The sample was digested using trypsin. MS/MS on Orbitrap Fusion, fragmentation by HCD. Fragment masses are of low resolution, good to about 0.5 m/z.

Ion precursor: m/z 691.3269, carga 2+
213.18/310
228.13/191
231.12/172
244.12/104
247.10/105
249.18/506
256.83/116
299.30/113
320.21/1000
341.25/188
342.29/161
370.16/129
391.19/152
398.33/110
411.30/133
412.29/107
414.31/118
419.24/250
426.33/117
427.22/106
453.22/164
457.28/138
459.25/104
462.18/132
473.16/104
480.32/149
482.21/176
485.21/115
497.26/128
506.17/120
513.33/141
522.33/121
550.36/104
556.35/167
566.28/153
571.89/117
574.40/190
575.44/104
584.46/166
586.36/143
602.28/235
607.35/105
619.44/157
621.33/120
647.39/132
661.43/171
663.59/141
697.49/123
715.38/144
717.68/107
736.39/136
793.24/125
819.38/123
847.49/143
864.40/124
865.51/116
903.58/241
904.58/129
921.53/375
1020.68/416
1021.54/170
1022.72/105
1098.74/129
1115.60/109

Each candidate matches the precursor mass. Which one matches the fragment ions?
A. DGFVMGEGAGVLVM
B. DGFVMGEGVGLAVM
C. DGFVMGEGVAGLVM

A: DGFVMGEGAGVLVM.

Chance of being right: 99%
Peak identities: 249.18 is y2; 320.21 is b3; 391.19 is a4; 419.24 is b4; 522.33 is a5; 550.36 is b5; 607.35 is b6; 736.39 is b7; 864.40 is b9; 921.53 is b10; 1020.68 is b11; 1021.54 is b11 isotope; 1115.60 is b12-H2O